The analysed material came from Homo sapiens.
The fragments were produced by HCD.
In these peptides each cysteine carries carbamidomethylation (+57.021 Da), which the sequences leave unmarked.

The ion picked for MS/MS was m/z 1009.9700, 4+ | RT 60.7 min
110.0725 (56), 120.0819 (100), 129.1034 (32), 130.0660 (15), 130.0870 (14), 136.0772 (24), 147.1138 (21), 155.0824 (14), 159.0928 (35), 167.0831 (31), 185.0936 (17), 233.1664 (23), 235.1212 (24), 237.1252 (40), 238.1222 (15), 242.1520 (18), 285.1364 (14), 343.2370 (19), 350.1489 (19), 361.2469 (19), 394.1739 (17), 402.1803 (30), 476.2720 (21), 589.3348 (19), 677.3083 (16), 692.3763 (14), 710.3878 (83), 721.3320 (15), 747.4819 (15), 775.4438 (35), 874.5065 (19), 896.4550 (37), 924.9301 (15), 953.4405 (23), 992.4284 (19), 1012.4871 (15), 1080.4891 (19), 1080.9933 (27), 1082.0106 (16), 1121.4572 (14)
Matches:
1. SVLQNSKDEALSSAFLGEPSAGPGSWGSAGHDGEPHDLTK at M+1 30%
2. SVLQN[+0.9840]SKDEALSSAFLGEPSAGPGSWGSAGHDGEPHDLTK 20%
3. SVLQ[+0.9840]NSKDEALSSAFLGEPSAGPGSWGSAGHDGEPHDLTK 10%
4. something unlisted 40%
Neutral mass: 4035.851 Da (M+1 peak)
What each peak is, assuming the first:
147.1138 → y1
361.2469 → y3
476.2720 → y4
710.3878 → y6
896.4550 → y8
1080.4891 → y22^2
1012.4871 → y31^3
129.1034 → y1-H2O
130.0870 → y1-NH3
343.2370 → y3-H2O
692.3763 → y6-H2O
155.0824 → GP internal
167.0831 → PS-H2O internal
185.0936 → PS internal
235.1212 → PH internal
242.1520 → LQ internal
350.1489 → PHD internal
402.1803 → WGSA internal
110.0725 → immonium H
120.0819 → immonium F
159.0928 → immonium W
1080.9933 → y22^2 isotope